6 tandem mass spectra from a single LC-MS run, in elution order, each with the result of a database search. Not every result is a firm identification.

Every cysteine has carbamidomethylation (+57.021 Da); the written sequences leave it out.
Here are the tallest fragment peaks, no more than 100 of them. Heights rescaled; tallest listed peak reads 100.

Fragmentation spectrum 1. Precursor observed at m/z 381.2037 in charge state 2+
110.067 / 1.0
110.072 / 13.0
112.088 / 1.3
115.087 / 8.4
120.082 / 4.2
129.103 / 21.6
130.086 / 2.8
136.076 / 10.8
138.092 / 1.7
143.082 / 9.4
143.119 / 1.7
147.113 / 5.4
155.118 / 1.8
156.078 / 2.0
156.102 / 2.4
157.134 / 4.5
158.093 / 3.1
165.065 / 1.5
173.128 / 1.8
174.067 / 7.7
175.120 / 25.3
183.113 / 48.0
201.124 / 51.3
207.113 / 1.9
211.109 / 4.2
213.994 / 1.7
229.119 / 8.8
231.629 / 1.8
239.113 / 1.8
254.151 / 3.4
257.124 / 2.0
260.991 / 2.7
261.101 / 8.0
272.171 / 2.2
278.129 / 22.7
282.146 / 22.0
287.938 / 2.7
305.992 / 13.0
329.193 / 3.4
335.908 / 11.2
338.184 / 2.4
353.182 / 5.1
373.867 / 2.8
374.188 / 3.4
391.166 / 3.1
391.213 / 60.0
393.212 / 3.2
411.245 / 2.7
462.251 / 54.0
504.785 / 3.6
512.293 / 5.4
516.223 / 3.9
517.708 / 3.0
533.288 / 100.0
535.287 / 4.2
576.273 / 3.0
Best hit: DLASEVK (prob. 30%); or LDAEVSK (prob. 25%)
Annotation under the best match:
y5: 533.288
y4: 462.251
a2: 201.124
b3-H2O: 282.146
b2: 229.119
y1: 147.113
b2-H2O: 211.109
b5: 516.223
y1-NH3: 130.086
y4²⁺: 231.629

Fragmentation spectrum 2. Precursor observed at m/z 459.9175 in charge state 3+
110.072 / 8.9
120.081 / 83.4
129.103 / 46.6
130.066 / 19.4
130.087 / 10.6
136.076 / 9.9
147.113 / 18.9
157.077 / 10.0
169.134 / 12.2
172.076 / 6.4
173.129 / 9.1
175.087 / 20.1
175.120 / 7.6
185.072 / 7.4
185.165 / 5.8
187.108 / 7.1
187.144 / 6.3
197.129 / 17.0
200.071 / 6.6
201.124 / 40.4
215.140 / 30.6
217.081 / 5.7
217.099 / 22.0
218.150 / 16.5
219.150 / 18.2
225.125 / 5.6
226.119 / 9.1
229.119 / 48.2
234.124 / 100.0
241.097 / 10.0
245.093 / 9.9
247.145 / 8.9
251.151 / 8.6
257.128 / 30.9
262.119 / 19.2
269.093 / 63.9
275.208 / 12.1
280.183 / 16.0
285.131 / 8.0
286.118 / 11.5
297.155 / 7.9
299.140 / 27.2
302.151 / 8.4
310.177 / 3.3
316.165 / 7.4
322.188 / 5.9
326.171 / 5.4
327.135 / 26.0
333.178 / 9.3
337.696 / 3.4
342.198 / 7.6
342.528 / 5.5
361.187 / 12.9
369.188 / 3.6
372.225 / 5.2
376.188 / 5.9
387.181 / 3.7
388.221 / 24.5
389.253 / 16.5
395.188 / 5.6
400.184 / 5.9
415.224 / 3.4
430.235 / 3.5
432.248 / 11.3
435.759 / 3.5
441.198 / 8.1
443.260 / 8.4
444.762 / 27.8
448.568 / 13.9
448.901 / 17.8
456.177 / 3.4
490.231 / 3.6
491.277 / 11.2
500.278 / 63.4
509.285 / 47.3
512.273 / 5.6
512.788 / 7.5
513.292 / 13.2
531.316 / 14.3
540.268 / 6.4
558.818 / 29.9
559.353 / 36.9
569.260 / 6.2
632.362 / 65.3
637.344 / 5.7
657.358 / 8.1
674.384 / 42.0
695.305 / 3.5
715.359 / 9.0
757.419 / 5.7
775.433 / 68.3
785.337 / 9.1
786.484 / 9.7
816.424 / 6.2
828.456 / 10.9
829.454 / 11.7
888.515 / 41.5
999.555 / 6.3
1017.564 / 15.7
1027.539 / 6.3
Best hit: NFVELTDVANKK (prob. 99%)
PTMs: none | Protein match: Bifunctional 3'-5' exonuclease/ATP-dependent helicase WRN (WRN, Q14191) | Species: Homo sapiens
Annotation:
a2: 234.124
immonium F: 120.081
y7: 775.433
y9-H2O²⁺: 500.278
internal VE: 229.119
y9²⁺: 509.285
y1-H2O: 129.103
y6: 674.384
y8: 888.515
internal VE-CO: 201.124
y5: 559.353
internal LT: 215.140
y10²⁺: 558.818
y8²⁺: 444.762
y7²⁺: 388.221
b2: 262.119
y1: 147.113
internal FV-CO: 219.150
internal LT-H2O: 197.129
y3: 389.253
y5²⁺: 280.183
y9: 1017.564
b3: 361.187
y2: 275.208
y1-NH3: 130.087
b2-NH3: 245.093
internal FV: 247.145
y4-NH3: 443.260
y6-NH3: 657.358
y9-H2O: 999.555
internal LT-CO: 187.144
internal FVE: 376.188
internal DVAN: 400.184
internal TD: 217.081
y7-H2O: 757.419
y3-NH3: 372.225
b4: 490.231
y8-H2O²⁺: 435.759
y6²⁺: 337.696

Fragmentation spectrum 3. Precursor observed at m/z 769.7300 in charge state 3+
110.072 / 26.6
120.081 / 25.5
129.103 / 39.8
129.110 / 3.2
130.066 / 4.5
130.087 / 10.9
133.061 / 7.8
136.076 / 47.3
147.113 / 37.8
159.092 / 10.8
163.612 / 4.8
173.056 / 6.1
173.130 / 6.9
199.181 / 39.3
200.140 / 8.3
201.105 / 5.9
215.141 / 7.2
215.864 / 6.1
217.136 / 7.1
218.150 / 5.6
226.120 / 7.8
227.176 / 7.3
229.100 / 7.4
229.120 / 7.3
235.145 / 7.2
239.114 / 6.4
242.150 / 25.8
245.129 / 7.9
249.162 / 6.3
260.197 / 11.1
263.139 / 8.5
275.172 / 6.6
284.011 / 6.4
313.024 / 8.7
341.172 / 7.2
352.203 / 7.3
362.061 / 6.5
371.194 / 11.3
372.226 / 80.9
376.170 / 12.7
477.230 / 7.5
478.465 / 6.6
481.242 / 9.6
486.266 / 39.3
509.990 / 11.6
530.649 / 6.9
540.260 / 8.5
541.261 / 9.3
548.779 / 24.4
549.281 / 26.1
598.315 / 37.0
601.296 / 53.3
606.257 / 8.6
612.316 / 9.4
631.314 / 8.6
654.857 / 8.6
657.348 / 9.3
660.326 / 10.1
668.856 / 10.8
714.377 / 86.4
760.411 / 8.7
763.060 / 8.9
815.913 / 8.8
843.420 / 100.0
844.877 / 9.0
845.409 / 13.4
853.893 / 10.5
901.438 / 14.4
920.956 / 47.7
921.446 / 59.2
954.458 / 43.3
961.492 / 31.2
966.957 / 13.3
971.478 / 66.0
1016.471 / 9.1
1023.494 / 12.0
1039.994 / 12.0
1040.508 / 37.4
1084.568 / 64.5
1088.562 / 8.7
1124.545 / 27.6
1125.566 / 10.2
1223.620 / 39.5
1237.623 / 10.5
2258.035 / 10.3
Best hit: [Carbamyl]-NSVN[Deamidated]FKNIYVLQELDNPGAK (prob. 55%); or [Carbamyl]-N[Deamidated]SVNFKNIYVLQELDNPGAK (prob. 35%); or [Carbamyl]-NSVNFKN[Deamidated]IYVLQELDNPGAK (prob. 10%)
Protein match: X-ray repair cross-complementing protein 6 (XRCC6, P12956) | Species: Homo sapiens
Annotation under the best match:
y8: 843.420
y7: 714.377
y4: 372.226
y9: 971.478
y10: 1084.568
y6: 601.296
immonium Y: 136.076
y9-NH3: 954.458
y1-H2O: 129.103
b10: 1223.620
y5: 486.266
y1: 147.113
b8: 961.492
b9: 1124.545
internal LQ: 242.150
immonium F: 120.081
internal LQE: 371.194
y1-NH3: 130.087
b11²⁺: 668.856
b11-NH3²⁺: 660.326
b8²⁺: 481.242
b10²⁺: 612.316
b5: 606.257
internal YV: 263.139
y2-H2O: 200.140
internal PGA: 226.120
y9-H2O²⁺: 477.230
internal LD: 229.120
internal YV-CO: 235.145
y3: 275.172
y2: 218.150

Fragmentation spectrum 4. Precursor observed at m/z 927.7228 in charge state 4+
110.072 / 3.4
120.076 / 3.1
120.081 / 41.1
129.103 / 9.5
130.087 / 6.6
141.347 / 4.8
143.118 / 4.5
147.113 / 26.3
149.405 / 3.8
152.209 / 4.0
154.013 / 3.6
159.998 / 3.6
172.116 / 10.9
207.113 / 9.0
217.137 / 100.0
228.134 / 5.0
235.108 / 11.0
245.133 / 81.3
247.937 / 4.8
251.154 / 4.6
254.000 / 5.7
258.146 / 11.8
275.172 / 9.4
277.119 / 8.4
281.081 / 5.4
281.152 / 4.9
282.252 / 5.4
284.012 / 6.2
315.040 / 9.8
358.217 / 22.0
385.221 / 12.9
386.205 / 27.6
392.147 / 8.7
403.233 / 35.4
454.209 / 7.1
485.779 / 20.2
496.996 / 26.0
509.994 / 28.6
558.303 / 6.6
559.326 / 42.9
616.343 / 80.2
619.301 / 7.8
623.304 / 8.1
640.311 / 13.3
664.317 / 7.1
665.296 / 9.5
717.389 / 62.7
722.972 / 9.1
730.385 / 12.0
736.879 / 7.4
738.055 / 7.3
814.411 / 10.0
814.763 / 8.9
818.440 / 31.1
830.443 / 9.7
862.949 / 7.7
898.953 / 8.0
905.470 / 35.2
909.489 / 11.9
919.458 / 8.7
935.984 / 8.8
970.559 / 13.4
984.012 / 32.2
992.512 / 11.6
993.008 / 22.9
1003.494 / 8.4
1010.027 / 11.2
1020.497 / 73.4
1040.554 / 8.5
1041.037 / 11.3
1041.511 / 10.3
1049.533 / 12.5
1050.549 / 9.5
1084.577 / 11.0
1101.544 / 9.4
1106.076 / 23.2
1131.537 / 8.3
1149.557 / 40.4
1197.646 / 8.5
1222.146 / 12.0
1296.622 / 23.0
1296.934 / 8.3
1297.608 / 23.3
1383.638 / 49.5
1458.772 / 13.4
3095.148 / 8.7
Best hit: MIIGSTNIETELRPSNNLNLLSFEDSTTGGVQQK via the M+1 peak (prob. 90%)
PTMs: none | Protein match: Bifunctional 3'-5' exonuclease/ATP-dependent helicase WRN (WRN, Q14191) | Species: Homo sapiens
Annotation:
a2: 217.137
b2: 245.133
y6: 616.343
y10: 1020.497
y7: 717.389
y13: 1383.638
y5: 559.326
immonium F: 120.081
y11: 1149.557
y3: 403.233
y9: 905.470
b18-NH3²⁺: 984.012
y8: 818.440
y3-NH3: 386.205
y1: 147.113
b20²⁺: 1106.076
y12: 1296.622
b18²⁺ isotope: 993.008
b3: 358.217
b13: 1458.772
internal PSNNLN: 640.311
y3-H2O: 385.221
b19²⁺: 1049.533
y2-NH3: 258.146
b18²⁺: 992.512
b19-NH3²⁺: 1041.037
internal SF: 235.108
b8: 830.443
y1-H2O: 129.103
y2: 275.172
internal SF-CO: 207.113
b17²⁺: 935.984
internal FED: 392.147
internal FE: 277.119
y11-H2O: 1131.537
y1-NH3: 130.087
internal NI: 228.134

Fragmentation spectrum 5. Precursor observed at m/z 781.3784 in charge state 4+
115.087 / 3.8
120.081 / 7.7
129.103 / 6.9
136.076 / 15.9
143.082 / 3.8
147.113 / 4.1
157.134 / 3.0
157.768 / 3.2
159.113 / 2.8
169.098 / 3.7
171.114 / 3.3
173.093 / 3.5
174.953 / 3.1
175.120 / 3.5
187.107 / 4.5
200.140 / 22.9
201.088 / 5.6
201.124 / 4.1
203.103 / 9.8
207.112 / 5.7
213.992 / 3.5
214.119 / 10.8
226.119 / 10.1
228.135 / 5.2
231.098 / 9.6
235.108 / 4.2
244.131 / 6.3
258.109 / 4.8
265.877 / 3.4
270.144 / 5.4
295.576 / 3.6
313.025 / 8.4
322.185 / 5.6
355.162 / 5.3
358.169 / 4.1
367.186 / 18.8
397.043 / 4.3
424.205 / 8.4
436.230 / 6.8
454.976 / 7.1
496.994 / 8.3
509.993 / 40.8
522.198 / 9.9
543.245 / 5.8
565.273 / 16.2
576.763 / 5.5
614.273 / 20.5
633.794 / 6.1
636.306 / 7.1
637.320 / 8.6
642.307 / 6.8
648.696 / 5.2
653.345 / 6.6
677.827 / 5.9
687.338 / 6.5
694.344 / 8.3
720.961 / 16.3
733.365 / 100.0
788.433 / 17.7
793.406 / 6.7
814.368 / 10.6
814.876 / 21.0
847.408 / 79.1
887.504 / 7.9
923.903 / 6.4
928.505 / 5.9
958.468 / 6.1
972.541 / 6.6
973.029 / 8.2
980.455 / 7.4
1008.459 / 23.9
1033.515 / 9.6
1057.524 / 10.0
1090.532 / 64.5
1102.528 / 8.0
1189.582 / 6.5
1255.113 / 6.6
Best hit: TEQGGAHFSVSSLAEGSVTSVGSVNPAENFR via the M+1 peak (prob. 90%)
PTMs: none | Protein match: X-ray repair cross-complementing protein 5 (XRCC5, P13010) | Species: Homo sapiens
Annotation:
y6: 733.365
y7: 847.408
y10: 1090.532
b17-NH3²⁺: 814.876
y6²⁺: 367.186
y4: 565.273
internal VN: 214.119
b17-H2O²⁺: 814.368
internal GSV-H2O: 226.119
a2: 203.103
b2: 231.098
y9: 1033.515
y7²⁺: 424.205
immonium F: 120.081
y5: 636.306
y3: 436.230
b13-H2O²⁺: 642.307
y11: 1189.582
internal GSV: 244.131
y19-H2O²⁺: 958.468
b14-H2O²⁺: 677.827
internal FS-CO: 207.112
y2: 322.185
internal AE: 201.088
internal EQ: 258.109
internal SV: 187.107
internal FS: 235.108
internal SL: 201.124
internal PA: 169.098
y1: 175.120
internal AE-CO: 173.093
internal SV-CO: 159.113

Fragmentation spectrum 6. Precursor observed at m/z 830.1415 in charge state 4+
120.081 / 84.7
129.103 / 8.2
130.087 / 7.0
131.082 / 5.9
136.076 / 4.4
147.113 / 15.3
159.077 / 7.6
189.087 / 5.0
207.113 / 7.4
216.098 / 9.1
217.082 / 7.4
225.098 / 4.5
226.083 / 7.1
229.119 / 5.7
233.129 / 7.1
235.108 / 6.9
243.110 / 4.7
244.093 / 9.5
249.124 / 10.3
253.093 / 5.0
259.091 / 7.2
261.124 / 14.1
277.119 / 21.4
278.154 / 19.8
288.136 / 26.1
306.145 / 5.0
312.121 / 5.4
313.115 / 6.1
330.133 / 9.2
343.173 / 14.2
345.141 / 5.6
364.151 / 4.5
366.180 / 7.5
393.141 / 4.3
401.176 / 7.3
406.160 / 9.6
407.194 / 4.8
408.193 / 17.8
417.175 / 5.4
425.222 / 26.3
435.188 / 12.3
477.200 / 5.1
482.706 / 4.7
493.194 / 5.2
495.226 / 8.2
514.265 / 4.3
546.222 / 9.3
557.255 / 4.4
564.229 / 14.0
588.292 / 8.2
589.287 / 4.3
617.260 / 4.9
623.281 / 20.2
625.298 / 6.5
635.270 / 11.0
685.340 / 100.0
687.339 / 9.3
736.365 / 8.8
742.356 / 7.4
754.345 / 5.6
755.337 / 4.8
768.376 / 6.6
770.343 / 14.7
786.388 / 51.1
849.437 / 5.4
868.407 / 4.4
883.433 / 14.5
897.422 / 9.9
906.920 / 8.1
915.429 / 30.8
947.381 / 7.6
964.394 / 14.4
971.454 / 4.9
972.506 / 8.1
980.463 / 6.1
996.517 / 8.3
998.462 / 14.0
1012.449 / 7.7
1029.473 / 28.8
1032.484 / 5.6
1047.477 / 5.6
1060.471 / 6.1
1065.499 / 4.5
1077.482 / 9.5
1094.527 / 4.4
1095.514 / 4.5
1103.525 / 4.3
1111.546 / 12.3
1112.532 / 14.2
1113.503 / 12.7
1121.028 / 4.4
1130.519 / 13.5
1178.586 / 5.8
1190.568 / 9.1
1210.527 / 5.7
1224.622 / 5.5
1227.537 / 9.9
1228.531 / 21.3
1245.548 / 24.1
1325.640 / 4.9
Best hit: ASFEEASNQLIN[Deamidated]HIEQFLDTNETPYFMK (prob. 50%); or ASFEEASNQLINHIEQ[Deamidated]FLDTNETPYFMK (prob. 45%)
Protein match: X-ray repair cross-complementing protein 5 (XRCC5, P13010) | Species: Homo sapiens
Annotation under the best match:
y5: 685.340
immonium F: 120.081
y6: 786.388
y7: 915.429
y8: 1029.473
y3: 425.222
b3-H2O: 288.136
y10: 1245.548
internal FE: 277.119
y10-NH3: 1228.531
y10²⁺: 623.281
y2: 278.154
y3-NH3: 408.193
y1: 147.113
b9: 964.394
y5²⁺: 343.173
y2-NH3: 261.124
b5: 564.229
y16-NH3²⁺: 998.462
y9: 1130.519
y9-NH3: 1113.503
b4: 435.188
b6: 635.270
internal FE-CO: 249.124
y7-H2O: 897.422
y10-H2O: 1227.537
internal FEE: 406.160
b10: 1077.482
internal NE: 244.093
b5-H2O: 546.222
internal TN: 216.098
b11: 1190.568
y1-H2O: 129.103
y4: 588.292
b16²⁺: 906.920
y8-NH3: 1012.449
b9-NH3: 947.381
b2: 159.077
internal IN[Deamidated]H: 366.180
internal DT: 217.082
internal SF-CO: 207.113
internal ASNQ: 401.176
internal EE: 259.091
internal NE-H2O: 226.083
y1-NH3: 130.087
internal SF: 235.108
y6-H2O: 768.376
b10-NH3: 1060.471
b17²⁺: 980.463
a2: 131.082
internal IN[Deamidated]: 229.119
internal TNE: 345.141
b4-H2O: 417.175
internal SFEE: 493.194
internal FEEA: 477.200
internal N[Deamidated]H: 253.093
b3: 306.145
internal DT-CO: 189.087
b17-H2O²⁺: 971.454
b6-H2O: 617.260
a4: 407.194
internal NQ: 243.110
internal SFE: 364.151
internal N[Deamidated]H-CO: 225.098
y18²⁺: 1121.028
immonium Y: 136.076
y9-NH3²⁺: 557.255
b19²⁺: 1094.527

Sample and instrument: Biological source: Homo sapiens. Digestion protease: trypsin. Fragmented using HCD.